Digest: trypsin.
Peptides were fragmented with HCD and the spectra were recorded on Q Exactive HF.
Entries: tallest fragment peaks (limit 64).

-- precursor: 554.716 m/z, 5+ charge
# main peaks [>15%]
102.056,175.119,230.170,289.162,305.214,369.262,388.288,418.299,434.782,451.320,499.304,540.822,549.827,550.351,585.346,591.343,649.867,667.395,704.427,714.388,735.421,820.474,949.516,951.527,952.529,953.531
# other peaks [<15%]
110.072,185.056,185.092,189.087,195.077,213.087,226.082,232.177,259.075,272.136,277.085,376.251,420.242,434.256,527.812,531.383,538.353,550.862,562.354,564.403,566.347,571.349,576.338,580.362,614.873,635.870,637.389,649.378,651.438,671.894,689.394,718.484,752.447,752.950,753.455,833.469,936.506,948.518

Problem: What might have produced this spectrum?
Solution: (+304.21)-K(+304.21)METAEENEK(+304.21)SEK(+304.21)
Confidence: secure
Could also be: nothing close

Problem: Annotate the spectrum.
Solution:
y1 451.320
y2 580.362
y3 667.395
y4²⁺ 550.351
y5²⁺ 614.873
y6²⁺ 671.894
b1²⁺ 369.262
b2²⁺ 434.782
b3²⁺ 499.304
b4²⁺ 549.827
b5²⁺ 585.346
b6²⁺ 649.867
b7²⁺ 714.388
y2-H2O 562.354
y3-H2O 649.378
b4-H2O²⁺ 540.822
b5-H2O²⁺ 576.338
immonium E 102.056
tag ion 305.214

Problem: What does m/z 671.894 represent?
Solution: m/z 671.894 is y6²⁺: the last 6 residues (NEKSEK), charge 2+.

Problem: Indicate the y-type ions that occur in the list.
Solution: y1, y2, y3, y4, y5 and y6.

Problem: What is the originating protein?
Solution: Nucleolar protein 56 (At1g56110, A0A178WNA8), residues 479 to 491.